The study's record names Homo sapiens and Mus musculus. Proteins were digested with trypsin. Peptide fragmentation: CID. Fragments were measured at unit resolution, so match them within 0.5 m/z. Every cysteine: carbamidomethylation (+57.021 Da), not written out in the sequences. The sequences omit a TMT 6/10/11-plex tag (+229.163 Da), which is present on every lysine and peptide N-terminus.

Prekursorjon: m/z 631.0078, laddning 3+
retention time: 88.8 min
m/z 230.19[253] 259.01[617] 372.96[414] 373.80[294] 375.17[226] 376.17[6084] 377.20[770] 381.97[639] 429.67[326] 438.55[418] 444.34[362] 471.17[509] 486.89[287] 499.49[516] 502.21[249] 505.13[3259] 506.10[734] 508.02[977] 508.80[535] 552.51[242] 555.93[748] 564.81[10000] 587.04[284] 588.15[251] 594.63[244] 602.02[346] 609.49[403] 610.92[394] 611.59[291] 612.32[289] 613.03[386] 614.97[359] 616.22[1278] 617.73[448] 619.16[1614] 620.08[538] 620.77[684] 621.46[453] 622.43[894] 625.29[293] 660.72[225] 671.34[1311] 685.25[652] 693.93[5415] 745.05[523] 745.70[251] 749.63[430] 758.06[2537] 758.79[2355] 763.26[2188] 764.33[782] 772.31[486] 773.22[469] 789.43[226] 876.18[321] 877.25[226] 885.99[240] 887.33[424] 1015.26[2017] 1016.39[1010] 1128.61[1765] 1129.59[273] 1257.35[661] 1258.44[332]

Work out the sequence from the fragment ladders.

The neutral mass of the precursor (m/z 631.0078, 3+) is 1890.002 Da.

The y series goes from the C-terminus, and its starting value is water plus a proton (19.018):
y1 376.17: +357.15 = K(+229.16)
y2 505.13: +128.96 = E
y4 763.26: +258.13 = a gap consistent with E + E
Between the last y ion and the whole peptide (MH+): 1127.75 = a gap of unknown composition

Start at 1.007 (a proton) and follow the b series from the N-terminus:
b2 471.17: +470.16 = a gap that may be L/I + Q, after taking off the terminal +229.16 (this step gives no order)
b4 671.34: +200.17 = a gap that may be A + E, or L/I + S, or T + V (this step gives no order)
b5 772.31: +100.97 = T
b6 887.33: +115.02 = D
b7 1015.26: +127.93 = Q
b8 1128.61: +113.35 = L/I

Partial sequence: {470.16}{200.17}TDQL{258.13}EK. L stands for leucine or isoleucine, which have the same mass.

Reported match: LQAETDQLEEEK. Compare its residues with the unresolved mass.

[TMT6plex]-LQ accounts for the 470.16 gap (calc. 470.306).
AE accounts for the 200.17 gap (calc. 200.080).
EE accounts for the 258.13 gap (calc. 258.085).
Whole peptide: calculated 1889.999 Da, measured 1890.002.

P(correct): 0.99
Fragment annotation: 376.17 (y1); 377.20 (y1 13C); 471.17 (b2); 505.13 (y2); 506.10 (y2 13C); 508.02 (b7(2+)); 564.81 (b8(2+)); 610.92 (y8(2+)); 616.22 (y3-H2O); 671.34 (b4); 693.93 (b10(2+)); 758.06 (b11(2+)); 763.26 (y4); 764.33 (y4 13C); 772.31 (b5); 887.33 (b6); 1015.26 (b7); 1016.39 (b7 13C); 1128.61 (b8); 1129.59 (b8 13C)